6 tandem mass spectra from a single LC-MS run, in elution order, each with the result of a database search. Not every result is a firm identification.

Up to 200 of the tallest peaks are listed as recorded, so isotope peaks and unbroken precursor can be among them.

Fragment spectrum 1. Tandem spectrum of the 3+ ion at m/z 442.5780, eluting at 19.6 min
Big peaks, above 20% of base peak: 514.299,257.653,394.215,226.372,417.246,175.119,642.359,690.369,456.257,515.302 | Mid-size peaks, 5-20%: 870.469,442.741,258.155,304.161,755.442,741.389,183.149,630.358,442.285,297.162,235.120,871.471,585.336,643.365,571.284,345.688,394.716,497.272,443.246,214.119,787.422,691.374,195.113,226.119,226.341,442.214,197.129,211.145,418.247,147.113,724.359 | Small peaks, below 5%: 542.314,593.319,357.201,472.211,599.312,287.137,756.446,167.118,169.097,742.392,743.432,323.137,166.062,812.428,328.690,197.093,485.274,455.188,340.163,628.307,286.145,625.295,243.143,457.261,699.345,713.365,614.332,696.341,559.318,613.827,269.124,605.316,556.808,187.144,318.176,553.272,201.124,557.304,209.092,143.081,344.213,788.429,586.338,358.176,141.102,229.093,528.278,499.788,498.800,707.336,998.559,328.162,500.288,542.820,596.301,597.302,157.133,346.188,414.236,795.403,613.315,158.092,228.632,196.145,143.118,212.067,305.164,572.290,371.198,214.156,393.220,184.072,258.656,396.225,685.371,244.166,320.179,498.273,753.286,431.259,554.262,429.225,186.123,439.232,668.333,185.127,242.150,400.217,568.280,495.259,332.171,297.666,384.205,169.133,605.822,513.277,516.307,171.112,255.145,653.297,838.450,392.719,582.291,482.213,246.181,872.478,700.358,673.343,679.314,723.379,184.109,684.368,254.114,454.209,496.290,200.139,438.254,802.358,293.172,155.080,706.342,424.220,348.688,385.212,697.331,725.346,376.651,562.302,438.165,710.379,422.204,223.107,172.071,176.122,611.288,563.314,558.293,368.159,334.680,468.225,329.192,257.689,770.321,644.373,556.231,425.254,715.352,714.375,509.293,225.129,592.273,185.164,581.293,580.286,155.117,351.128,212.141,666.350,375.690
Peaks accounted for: 175.119 is y1, 304.161 is y2, 417.246 is y3, 514.299 is y4, 257.653 is y4++, 585.336 is y5, 293.172 is y5++, 642.359 is y6, 563.314 is y11++, 201.124 is b2, 243.143 is b5++, 158.092 is y1-NH3, 287.137 is y2-NH3, 400.217 is y3-NH3, 496.290 is y4-H2O, 497.272 is y4-NH3, 244.166 is a3, 141.102 is int(AP-CO), 169.097 is int(AP), 183.149 is int(PL-CO), 211.145 is int(PL), 226.119 is int(GAP), 328.162 is int(AQGA), 176.122 is y1 isotope, 258.155 is y4++ isotope, 258.656 is y4++ 2nd isotope, 305.164 is y2 isotope, 418.247 is y3 isotope, 498.273 is y4-NH3 isotope, 515.302 is y4 isotope, 516.307 is y4 2nd isotope, 586.338 is y5 isotope, 643.365 is y6 isotope, 644.373 is y6 2nd isotope
Proposed peptide: LSARGAQGAPLER
Probability correct: 60%
Other contenders: LSARGAQGALPER (15%)
These differ by one swap of neighbours.

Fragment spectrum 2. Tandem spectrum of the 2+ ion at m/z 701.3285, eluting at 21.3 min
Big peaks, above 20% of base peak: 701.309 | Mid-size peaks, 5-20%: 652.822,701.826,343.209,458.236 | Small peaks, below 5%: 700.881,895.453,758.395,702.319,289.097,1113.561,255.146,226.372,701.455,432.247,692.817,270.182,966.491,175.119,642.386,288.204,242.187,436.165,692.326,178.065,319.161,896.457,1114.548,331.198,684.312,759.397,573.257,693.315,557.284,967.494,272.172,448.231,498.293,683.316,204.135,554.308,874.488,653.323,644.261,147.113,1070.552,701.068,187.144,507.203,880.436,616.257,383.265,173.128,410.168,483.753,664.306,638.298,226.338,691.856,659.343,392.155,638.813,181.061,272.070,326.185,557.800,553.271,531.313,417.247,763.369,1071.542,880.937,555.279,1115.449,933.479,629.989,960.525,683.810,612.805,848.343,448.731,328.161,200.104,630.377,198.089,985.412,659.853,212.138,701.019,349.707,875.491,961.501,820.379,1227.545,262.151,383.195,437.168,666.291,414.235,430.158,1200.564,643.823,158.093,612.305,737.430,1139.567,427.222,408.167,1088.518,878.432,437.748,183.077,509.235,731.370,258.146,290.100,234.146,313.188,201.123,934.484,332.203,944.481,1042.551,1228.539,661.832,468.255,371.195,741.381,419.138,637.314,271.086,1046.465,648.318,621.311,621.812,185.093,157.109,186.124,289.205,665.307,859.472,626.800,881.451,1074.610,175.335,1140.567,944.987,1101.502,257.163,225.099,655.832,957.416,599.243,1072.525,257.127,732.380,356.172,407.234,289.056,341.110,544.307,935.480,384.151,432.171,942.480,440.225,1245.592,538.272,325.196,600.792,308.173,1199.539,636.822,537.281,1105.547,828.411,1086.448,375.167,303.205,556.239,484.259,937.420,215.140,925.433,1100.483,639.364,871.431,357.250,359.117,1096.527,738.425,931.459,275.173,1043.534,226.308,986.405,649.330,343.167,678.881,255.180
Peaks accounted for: 175.119 is y1, 288.204 is y2, 417.247 is y3, 554.308 is y4, 758.395 is y6, 895.453 is y7, 448.231 is y7++, 966.491 is y8, 483.753 is y8++, 1113.561 is y9, 557.284 is y9++, 621.311 is y10++, 289.097 is b2, 436.165 is b3, 507.203 is b4, 644.261 is b5, 985.412 is b8, 1227.545 is b10, 157.109 is y1-H2O, 158.093 is y1-NH3, 537.281 is y4-NH3, 878.432 is y7-NH3, 1096.527 is y9-NH3, 612.305 is y10-H2O++, 612.805 is y10-NH3++, 271.086 is b2-H2O, 272.070 is b2-NH3, 419.138 is b3-NH3, 408.167 is a3, 957.416 is a8, 1199.539 is a10, 692.326 is precursor-H2O++, 692.817 is precursor-NH3++, 356.172 is int(FAH), 289.205 is y2 isotope, 290.100 is b2 isotope, 437.168 is b3 isotope, 448.731 is y7++ isotope, 621.812 is y10++ isotope, 693.315 is precursor-NH3++ isotope, 759.397 is y6 isotope, 896.457 is y7 isotope, 967.494 is y8 isotope, 1228.539 is b10 isotope
Proposed peptide: C[Carbamidomethyl]QFAHGFHELR
Probability correct: 99%

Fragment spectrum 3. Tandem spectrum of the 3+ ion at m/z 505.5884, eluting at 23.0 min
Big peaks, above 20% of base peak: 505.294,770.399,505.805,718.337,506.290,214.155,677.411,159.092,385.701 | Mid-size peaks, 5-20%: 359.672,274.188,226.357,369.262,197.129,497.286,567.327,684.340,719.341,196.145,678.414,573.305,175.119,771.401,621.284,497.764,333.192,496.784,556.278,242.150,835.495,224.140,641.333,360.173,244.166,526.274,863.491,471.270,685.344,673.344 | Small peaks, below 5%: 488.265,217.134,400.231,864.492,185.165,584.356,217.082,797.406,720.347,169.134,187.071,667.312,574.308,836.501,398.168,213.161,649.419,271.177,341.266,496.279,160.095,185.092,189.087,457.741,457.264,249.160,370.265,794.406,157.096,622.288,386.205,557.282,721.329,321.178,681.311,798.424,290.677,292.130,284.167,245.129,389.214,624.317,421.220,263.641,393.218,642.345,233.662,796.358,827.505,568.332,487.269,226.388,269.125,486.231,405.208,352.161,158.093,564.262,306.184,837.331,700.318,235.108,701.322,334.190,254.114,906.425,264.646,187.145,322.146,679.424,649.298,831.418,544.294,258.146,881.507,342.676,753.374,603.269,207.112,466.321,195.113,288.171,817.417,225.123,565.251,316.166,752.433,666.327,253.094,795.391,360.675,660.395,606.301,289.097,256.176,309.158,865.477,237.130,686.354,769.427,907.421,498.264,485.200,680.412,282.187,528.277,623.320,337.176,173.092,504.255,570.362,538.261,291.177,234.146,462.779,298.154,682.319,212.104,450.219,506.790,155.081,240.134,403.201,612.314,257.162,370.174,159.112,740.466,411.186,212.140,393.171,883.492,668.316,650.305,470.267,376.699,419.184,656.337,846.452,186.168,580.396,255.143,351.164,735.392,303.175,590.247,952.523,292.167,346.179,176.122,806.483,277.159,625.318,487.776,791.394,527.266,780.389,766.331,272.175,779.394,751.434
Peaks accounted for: 234.146 is y2, 321.178 is y3, 450.219 is y4, 564.262 is y5, 621.284 is y6, 718.337 is y7, 359.672 is y7++, 831.418 is y8, 292.167 is b2, 393.218 is b3, 556.278 is b4, 684.340 is b5, 342.676 is b5++, 603.269 is y6-H2O, 700.318 is y7-H2O, 351.164 is y7-NH3++, 538.261 is b4-H2O, 666.327 is b5-H2O, 667.312 is b5-NH3, 780.389 is b6-NH3, 656.337 is a5, 360.173 is y7++ isotope, 360.675 is y7++ 2nd isotope, 557.282 is b4 isotope, 622.288 is y6 isotope, 668.316 is b5-NH3 isotope, 685.344 is b5 isotope, 719.341 is y7 isotope, 720.347 is y7 2nd isotope
Proposed peptide: KYTYQLPGNESSK
Probability correct: 99%
Probable second peptide in the scan: QIPFHDVR (2+), giving 175.119 is y1, 242.150 is b2, 274.188 is y2, 389.214 is y3, 526.274 is y4, 673.344 is y5, 770.399 is y6

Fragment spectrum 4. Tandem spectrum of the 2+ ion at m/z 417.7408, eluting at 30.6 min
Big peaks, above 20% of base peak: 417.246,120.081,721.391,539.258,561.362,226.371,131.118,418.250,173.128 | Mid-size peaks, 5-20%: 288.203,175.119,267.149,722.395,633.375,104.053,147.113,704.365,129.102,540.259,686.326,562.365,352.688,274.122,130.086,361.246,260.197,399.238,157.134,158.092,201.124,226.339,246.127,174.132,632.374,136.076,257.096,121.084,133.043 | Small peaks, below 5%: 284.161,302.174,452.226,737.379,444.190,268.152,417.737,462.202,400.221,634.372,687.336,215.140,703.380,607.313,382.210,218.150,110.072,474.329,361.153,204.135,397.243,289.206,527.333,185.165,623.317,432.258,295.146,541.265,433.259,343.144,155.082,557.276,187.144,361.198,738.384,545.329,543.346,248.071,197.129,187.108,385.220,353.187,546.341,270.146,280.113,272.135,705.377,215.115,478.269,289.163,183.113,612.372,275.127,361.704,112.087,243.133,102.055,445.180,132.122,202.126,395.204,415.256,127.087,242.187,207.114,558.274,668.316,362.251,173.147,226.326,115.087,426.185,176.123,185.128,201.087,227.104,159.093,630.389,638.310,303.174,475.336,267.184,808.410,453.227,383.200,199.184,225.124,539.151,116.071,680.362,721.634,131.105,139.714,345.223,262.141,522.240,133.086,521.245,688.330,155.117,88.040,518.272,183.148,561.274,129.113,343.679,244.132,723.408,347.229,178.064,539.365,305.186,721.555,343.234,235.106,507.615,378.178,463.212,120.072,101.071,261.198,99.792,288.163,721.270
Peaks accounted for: 147.113 is y1, 260.197 is y2, 361.246 is y3, 474.329 is y4, 561.362 is y5, 721.391 is y6, 361.198 is y6++, 274.122 is b2, 361.153 is b3, 129.102 is y1-H2O, 130.086 is y1-NH3, 242.187 is y2-H2O, 343.234 is y3-H2O, 543.346 is y5-H2O, 703.380 is y6-H2O, 704.365 is y6-NH3, 352.688 is y6-NH3++, 343.144 is b3-H2O, 557.276 is b5-H2O, 246.127 is a2, 415.256 is int(SLTL), 462.202 is int(C[Carbamidomethyl]SLT), 133.043 is imm(C(cam)), 261.198 is y2 isotope, 275.127 is b2 isotope, 353.187 is y6-NH3++ isotope, 361.704 is y6++ isotope, 362.251 is y3 isotope, 475.336 is y4 isotope, 558.274 is b5-H2O isotope, 562.365 is y5 isotope, 722.395 is y6 isotope
Proposed peptide: LC[Carbamidomethyl]SLTLK
Probability correct: 99%
Probable second peptide in the scan: FFSGYGR (2+), giving 175.119 is y1, 295.146 is b2, 395.204 is y3, 452.226 is y4, 539.258 is y5, 686.326 is y6

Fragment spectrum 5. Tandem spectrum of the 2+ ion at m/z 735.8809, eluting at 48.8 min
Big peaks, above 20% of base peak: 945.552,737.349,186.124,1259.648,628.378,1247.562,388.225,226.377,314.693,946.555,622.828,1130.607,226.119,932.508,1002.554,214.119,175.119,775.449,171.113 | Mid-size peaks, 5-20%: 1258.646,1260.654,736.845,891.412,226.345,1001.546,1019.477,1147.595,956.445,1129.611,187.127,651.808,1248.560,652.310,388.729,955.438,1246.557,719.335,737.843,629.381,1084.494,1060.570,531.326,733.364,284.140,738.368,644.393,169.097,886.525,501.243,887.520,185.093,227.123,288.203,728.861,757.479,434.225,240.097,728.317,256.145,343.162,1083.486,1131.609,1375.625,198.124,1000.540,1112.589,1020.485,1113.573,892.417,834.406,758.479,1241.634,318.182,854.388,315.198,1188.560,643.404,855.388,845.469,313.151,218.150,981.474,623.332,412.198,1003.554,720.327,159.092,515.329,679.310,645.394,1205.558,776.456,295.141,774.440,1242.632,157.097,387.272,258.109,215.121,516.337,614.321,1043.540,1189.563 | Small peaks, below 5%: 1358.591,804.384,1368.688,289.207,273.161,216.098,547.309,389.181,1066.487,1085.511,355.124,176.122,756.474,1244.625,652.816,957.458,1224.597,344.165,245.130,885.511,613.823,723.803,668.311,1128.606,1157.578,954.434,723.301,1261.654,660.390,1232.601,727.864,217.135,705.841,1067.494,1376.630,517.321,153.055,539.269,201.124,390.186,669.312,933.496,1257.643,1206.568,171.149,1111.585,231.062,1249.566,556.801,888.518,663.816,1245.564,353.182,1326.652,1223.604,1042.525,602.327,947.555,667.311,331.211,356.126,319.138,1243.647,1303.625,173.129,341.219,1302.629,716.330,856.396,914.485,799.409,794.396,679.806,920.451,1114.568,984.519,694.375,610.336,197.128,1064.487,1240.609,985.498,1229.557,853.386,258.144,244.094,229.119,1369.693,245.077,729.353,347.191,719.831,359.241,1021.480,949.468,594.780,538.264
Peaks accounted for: 175.119 is y1, 288.203 is y2, 387.272 is y3, 515.329 is y4, 756.474 is y6, 885.511 is y7, 1000.540 is y8, 1128.606 is y9, 1257.643 is y10, 214.119 is b2, 343.162 is b3, 956.445 is b8, 1084.494 is b9, 1111.585 is y9-NH3, 1240.609 is y10-NH3, 1066.487 is b9-H2O, 186.124 is a2, 176.122 is y1 isotope, 187.127 is a2 isotope, 215.121 is b2 isotope, 344.165 is b3 isotope, 1067.494 is b9-H2O isotope
Proposed peptide: NVEQDELQQVIR
Probability correct: 90%
Probable second peptide in the scan: PQYQTWEEFSR (2+), giving 226.119 is b2, 389.181 is b3, 538.264 is y4, 853.386 is y6, 954.434 is y7

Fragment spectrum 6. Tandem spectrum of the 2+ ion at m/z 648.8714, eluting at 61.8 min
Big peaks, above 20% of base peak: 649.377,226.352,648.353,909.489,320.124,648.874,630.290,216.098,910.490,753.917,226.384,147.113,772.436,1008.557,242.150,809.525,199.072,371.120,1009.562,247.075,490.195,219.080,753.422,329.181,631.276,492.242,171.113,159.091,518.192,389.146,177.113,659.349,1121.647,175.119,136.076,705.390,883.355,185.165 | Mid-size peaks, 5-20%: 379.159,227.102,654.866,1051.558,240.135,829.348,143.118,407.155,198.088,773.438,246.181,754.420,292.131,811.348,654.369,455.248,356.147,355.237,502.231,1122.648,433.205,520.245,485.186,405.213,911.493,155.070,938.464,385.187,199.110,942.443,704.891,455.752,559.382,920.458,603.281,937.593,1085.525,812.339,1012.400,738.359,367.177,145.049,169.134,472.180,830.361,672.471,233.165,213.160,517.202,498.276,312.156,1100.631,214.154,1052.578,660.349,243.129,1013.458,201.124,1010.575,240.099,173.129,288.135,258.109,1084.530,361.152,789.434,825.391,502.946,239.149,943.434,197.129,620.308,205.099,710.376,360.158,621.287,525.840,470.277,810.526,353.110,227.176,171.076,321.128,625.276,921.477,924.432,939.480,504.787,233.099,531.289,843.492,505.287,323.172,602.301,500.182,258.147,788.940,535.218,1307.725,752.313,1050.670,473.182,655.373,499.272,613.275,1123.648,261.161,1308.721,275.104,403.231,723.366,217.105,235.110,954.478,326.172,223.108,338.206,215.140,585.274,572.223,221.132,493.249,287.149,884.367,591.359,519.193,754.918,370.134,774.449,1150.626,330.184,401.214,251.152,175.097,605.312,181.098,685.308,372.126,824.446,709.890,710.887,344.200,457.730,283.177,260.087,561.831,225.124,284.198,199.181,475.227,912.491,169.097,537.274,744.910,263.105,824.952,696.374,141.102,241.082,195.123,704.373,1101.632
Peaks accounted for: 147.113 is y1, 246.181 is y2, 559.382 is y5, 672.471 is y6, 809.525 is y7, 1050.670 is y9, 525.840 is y9++, 591.359 is y10++, 247.075 is b2, 360.158 is b3, 625.276 is b5, 738.359 is b6, 825.391 is b7, 1051.558 is b9, 1150.626 is b10, 920.458 is b8-H2O, 219.080 is a2, 648.874 is precursor++, 810.526 is y7 isotope
Proposed peptide: DMLQHISLLVK
Probability correct: 90%
Probable second peptide in the scan: EKPEEESLAAPTWLVHLQQVER (4+), giving 175.119 is y1, 258.147 is b2, 403.231 is y3, 531.289 is y4, 659.349 is y5, 772.436 is y6, 909.489 is y7, 942.443 is b8, 1008.557 is y8, 1121.647 is y9, 1307.725 is y10

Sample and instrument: The sample comes from Homo sapiens. The sample: strain: MCF7; material: cells; extract: pan-14-3-3 immunoprecipitation. The digest was prepared with trypsin. Data were collected with HCD fragmentation on Orbitrap Exploris 480.